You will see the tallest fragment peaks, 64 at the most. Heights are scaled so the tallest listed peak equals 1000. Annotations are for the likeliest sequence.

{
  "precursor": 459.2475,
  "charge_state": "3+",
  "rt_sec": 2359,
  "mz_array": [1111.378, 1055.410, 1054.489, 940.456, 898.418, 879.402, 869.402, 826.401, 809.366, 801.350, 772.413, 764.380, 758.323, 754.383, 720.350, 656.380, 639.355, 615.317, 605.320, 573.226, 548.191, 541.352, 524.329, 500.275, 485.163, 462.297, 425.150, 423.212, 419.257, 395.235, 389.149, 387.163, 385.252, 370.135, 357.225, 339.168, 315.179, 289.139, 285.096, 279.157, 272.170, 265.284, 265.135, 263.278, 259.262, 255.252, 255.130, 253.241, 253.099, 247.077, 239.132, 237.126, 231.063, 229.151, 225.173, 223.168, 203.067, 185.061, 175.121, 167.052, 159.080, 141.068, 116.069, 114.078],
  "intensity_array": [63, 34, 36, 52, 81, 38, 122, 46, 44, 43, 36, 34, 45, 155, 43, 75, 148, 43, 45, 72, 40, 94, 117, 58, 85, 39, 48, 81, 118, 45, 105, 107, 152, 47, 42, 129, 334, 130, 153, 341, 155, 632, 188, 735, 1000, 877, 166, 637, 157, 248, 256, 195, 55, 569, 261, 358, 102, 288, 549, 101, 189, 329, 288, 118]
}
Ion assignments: 175.121 is y1 +R; 272.170 is y2 +P; 385.252 is y3 +I; 541.352 is y4 +R; 656.380 is y5 +D; 419.257 is b1 +(+304.21)-N; 605.320 is b3 +AD; 720.350 is b4 +D; 524.329 is y4-NH3; 639.355 is y5-NH3; 754.383 is y6-NH3; 869.402 is y7-NH3; 940.456 is y8-NH3; 462.297 is a2
Rank 1: (+304.21)-NADDDRIPR, 0.99
Elemental formula: C50[13C]7H95N17[15N]2O20; Backbone bonds with an ion: 7 of 8; Stretches of unproven order: A2-D3

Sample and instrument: Organism: Cricetulus griseus. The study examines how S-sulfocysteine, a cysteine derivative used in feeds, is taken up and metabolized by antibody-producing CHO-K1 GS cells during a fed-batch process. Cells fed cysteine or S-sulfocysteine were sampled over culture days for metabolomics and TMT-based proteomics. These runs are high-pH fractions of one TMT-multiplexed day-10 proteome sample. The sample: run type: fraction series; strain: CHO-K1 GS; material: cells; extract: tryptic peptides, high pH reversed-phase fraction; fraction: fraction 1. enzyme=trypsin. The measurements were made on timsTOF Pro.